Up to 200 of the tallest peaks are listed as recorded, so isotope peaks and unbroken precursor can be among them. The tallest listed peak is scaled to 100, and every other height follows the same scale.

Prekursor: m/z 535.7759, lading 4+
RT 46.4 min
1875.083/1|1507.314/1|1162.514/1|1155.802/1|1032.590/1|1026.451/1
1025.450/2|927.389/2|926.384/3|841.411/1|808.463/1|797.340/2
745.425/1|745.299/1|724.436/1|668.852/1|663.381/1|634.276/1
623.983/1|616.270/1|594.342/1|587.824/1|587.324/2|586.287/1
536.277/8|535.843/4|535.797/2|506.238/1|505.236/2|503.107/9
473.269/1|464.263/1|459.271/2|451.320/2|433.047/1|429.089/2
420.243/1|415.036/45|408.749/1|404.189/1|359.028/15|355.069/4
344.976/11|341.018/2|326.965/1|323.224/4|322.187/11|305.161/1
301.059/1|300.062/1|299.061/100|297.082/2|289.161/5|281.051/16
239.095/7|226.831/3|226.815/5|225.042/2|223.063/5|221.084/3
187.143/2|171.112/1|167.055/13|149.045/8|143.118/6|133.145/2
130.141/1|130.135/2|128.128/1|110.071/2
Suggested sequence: [TMTpro]-GITISTTHVEYETDNR
ID confidence: fairly confident
Theoretical neutral mass: 2139.0769 Da | Precursor error: -1.1 ppm | Explained intensity: 9% | Backbone bonds with an ion: 8 of 15 | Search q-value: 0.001 | Protein: Elongation factor Tu (tuf, Q6MJ00) | Measured neutral mass: 2139.074 Da | Residues the ladder does not order: G1-T7, N15-R16
Assigned peaks:
* 110.071 = imm. H
* 128.128 = tag reporter
* 130.135 = tag reporter
* 130.141 = tag reporter
* 133.145 = tag reporter
* 289.161 = y2
* 404.189 = y3
* 505.236 = y4
* 506.238 = y4 isotope
* 616.270 = y5-H2O
* 634.276 = y5
* 797.340 = y6
* 926.384 = y7
* 927.389 = y7 isotope
* 1025.450 = y8
* 1026.451 = y8 isotope
* 1162.514 = y9

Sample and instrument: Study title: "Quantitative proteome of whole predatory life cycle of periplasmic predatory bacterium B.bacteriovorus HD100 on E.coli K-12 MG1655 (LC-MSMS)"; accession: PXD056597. Sampled organism(s): Bdellovibrio bacteriovorus HD100. Sample details: strain: HD100 and K-12 MG1655; material: cell pellet; genotype: wild type; medium: Ca/HEPES buffer. Enzyme: trypsin. Instrument: Orbitrap Fusion Lumos.